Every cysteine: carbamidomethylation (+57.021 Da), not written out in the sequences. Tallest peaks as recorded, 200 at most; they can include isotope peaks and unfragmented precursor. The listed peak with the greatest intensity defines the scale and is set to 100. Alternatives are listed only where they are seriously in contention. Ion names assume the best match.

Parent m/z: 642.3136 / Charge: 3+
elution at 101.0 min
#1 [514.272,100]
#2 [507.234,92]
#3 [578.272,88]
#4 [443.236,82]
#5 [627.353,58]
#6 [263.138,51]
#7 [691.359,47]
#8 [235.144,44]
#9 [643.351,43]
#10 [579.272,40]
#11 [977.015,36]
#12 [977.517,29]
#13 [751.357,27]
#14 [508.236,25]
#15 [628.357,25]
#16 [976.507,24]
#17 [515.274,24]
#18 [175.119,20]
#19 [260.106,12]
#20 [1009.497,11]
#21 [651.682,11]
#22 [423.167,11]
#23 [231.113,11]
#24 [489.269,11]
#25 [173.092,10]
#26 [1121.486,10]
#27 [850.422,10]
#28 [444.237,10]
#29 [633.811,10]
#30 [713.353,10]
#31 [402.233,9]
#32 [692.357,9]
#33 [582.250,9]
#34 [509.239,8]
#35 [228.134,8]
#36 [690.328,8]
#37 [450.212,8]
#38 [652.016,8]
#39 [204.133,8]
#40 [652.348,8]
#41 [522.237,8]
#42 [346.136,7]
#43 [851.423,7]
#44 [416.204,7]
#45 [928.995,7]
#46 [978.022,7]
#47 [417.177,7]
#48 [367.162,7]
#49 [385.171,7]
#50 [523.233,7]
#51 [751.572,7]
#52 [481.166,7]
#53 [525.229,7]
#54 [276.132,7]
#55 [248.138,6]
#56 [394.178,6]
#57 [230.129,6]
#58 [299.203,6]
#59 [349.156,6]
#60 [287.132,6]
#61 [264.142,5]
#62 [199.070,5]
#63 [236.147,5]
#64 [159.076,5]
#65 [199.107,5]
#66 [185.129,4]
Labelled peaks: 175.119 y1 | 450.212 y4 | 507.234 y5 | 578.272 y6 | 691.359 y7 | 263.138 b2 | 394.178 b3 | 522.237 b4 | 690.328 b6 | 1121.486 b11 | 443.236 y5-64 | 514.272 y6-64 | 627.353 y7-64 | 235.144 a2 | 385.171 PASE internal | 423.167 YMQ internal | 236.147 a2 13C | 264.142 b2 13C | 444.237 y5-64 13C | 508.236 y5 13C | 509.239 y5 13C2 | 515.274 y6-64 13C | 579.272 y6 13C | 628.357 y7-64 13C | 692.357 y7 13C
Leading candidate: VYMQPASEGTGIIAGGAM[Oxidation]R
Certainty: 99%
Error: +0.4 ppm; Matched intensity: 65%; Bond coverage: 10 of 18; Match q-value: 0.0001; Protein match: Small ribosomal subunit protein uS5 (rpsE, Q9HWF2); Position in protein: 95-113; Protein's organism: Pseudomonas aeruginosa

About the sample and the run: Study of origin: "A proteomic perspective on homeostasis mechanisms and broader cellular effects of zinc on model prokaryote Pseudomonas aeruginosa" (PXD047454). The sample material stems from Pseudomonas aeruginosa PAO1. Sample details: material: cells; medium: M9 minimal medium; time: 16 h (mid-log phase). The enzyme used for digestion was trypsin. Acquired on Q Exactive.